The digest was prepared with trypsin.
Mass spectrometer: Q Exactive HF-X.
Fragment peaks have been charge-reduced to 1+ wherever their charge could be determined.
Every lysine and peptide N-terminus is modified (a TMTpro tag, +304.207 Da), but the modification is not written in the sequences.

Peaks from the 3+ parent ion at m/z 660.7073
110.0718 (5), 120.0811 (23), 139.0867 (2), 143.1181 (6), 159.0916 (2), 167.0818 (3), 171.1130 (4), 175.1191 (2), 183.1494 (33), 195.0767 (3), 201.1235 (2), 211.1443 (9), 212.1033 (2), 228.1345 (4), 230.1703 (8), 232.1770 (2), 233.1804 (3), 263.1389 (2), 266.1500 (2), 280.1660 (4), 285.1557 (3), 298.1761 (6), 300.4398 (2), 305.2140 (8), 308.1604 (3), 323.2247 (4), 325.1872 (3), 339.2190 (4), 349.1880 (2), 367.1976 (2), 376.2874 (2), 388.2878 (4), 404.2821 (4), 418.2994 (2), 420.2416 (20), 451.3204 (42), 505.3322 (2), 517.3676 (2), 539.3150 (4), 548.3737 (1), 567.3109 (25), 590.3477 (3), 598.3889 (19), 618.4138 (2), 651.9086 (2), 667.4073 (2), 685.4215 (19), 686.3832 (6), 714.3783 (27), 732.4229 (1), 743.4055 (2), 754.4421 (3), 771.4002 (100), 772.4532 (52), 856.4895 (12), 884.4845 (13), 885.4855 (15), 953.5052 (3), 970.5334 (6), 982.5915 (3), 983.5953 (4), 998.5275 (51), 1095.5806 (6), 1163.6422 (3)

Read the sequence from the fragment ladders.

Taking the precursor at m/z 660.7073 with its charge of 3+, we get a neutral mass of 1979.100 Da.

y fragments, read from the C-terminus, starting with one water and one proton (19.018):
y1 451.3204: +432.3026 = K(+304.21)
y2 598.3889: +147.0685 = F
y3 685.4215: +87.0326 = S
y4 772.4532: +87.0317 = S
y6 982.5915: +210.1383 = a gap, perhaps L/I + P
Remainder from the last y ion to MH+: 997.52 = an unresolved gap

b series, read from the N-terminus, starting from a proton (1.007):
b1 420.2416: +419.2343 = D with the terminal +304.21
b2 567.3109: +147.0693 = F
b3 714.3783: +147.0674 = F
b4 771.4002: +57.0219 = G
b5 884.4845: +113.0843 = L/I
b6 998.5275: +114.0430 = N
b7 1095.5806: +97.0531 = P

From b 1095.5806, y 772.4532 and the neutral mass: 113.08 = L/I

The match is DFFGINPISSFK (calculated mass 1979.101 Da). The mass differences alone cannot distinguish L from I.

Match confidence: 99%
Peak annotations:
b4	771.4002
y4	772.4532
b6	998.5275
y1	451.3204
int. PI-CO	183.1494
b3	714.3783
b2	567.3109
imm(F)	120.0811
b1	420.2416
y2	598.3889
y3	685.4215
b5	884.4845
a5	856.4895
int. PI	211.1443
cleaved tag	305.2140
int. GI-CO	143.1181
a6	970.5334
a3	686.3832
b7	1095.5806
int. PIS	298.1761
int. PIS-H2O	280.1660
int. IN	228.1345
a2	539.3150
int. GI	171.1130
y4-H2O	754.4421
int. INP	325.1872
y6	982.5915
int. GIN	285.1557
int. NP	212.1033
a4	743.4055
int. IS	201.1235
y3-H2O	667.4073